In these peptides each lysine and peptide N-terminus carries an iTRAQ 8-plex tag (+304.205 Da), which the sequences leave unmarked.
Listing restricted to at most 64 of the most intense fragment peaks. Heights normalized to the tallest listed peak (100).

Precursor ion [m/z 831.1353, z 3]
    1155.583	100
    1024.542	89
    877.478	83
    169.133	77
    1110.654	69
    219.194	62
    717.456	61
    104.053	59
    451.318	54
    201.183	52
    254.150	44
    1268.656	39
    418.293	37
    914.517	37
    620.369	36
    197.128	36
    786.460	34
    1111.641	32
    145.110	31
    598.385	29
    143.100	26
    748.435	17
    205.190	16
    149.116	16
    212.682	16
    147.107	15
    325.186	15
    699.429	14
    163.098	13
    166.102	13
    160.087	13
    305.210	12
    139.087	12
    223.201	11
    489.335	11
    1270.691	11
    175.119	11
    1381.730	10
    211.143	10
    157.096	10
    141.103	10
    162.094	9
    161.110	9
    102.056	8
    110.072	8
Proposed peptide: LAMQEFMILPVGASTFK - confident
PTMs: only the fixed ones
Chemical formula: C101[13C]14H187N25[15N]2O29S2
Monoisotopic mass: 2490.3840 Da
Matched intensity: 68%
Measured neutral mass: 2490.384 Da
Peak assignments: y1 (451.318); y2 (598.385); y3 (699.429); y4 (786.460); y6 (914.517); y8 (1110.654); b1 (418.293); b2 (489.335); b3 (620.369); b4 (748.435); b5 (877.478); b6 (1024.542); b7 (1155.583); b8 (1268.656); b9 (1381.730); internal VG (157.096); internal PV-CO (169.133); internal PV (197.128); internal LP (211.143); internal PVG (254.150); internal PVGA (325.186); imm E (102.056); imm M (104.053); cleaved tag (305.210)

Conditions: Taxon: Acanthochromis polyacanthus. The digest was prepared with trypsin. The instrument in this experiment was Q Exactive HF.